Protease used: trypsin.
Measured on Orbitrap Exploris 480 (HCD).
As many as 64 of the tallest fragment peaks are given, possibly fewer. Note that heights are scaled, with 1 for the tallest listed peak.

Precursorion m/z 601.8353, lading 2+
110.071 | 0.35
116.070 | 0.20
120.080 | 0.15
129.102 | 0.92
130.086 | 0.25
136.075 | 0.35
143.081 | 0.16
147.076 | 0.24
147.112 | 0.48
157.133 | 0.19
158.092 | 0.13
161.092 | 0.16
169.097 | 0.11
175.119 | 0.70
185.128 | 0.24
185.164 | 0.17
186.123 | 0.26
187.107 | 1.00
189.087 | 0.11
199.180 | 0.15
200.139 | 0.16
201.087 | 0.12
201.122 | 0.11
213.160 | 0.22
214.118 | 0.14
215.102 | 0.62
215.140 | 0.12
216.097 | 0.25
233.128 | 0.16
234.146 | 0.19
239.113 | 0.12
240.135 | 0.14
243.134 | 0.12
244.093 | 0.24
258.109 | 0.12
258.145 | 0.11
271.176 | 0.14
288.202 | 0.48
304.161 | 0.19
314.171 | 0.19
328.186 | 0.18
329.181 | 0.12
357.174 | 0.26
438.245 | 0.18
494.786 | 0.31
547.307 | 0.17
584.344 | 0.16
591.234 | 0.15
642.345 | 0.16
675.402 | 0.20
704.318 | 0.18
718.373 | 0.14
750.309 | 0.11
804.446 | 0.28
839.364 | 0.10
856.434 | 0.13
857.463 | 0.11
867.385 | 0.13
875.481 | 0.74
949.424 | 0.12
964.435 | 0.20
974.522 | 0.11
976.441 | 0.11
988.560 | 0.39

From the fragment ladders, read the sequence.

At charge 2+, a precursor m/z of 601.8353 gives a neutral mass of 1201.656 Da.

Series: y; read from: C-terminus; start: water plus a proton (19.018):
y1 147.112: +128.094 = K
y2 234.146: +87.034 = S
y? 547.307: +313.161 = a gap of unknown composition
y? 675.402: +128.095 = K
y? 804.446: +129.044 = E
y? 875.481: +71.035 = A
y? 988.560: +113.079 = L/I
Step from the final y ion to the whole peptide (MH+): 214.10 = a gap, perhaps D + V

b series, reading in from the N-terminus, initial value a proton (1.007):
b2 215.102: +214.095 = a gap, perhaps D + V
b3 328.186: +113.084 = L/I
b? 856.434: +528.248 = a gap of unknown composition
Between the last b ion and the whole peptide (MH+ - H2O): 328.22 = a gap of unknown composition

Given the precursor mass, the b ion at 856.434 and the y ion at 547.307 break bonds that are 200.07 apart: a gap, perhaps A + E
Given the precursor mass, the b ion at 856.434 and the y ion at 234.146 break bonds that are 113.09 apart: L/I

Sequence with mass gaps: [214.095]LAEK[200.07]LSK. Any L could be I.

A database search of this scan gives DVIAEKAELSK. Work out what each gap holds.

DV weighs 214.095, for the gap of 214.095.
AE weighs 200.080, for the gap of 200.07.
Whole peptide: calculated 1201.655 Da, measured 1201.656.

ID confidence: near certain
Labelled peaks:
m/z 187.107: a(2)
m/z 129.102: y(1)-H2O
m/z 875.481: y(8)
m/z 215.102: b(2)
m/z 147.112: y(1)
m/z 988.560: y(9)
m/z 494.786: y(9)++
m/z 804.446: y(7)
m/z 130.086: y(1)-NH3
m/z 675.402: y(6)
m/z 314.171: int(IAE)
m/z 234.146: y(2)
m/z 438.245: y(8)++
m/z 328.186: b(3)
m/z 547.307: y(5)
m/z 856.434: b(8)
m/z 329.181: int(AEK)
m/z 857.463: y(8)-H2O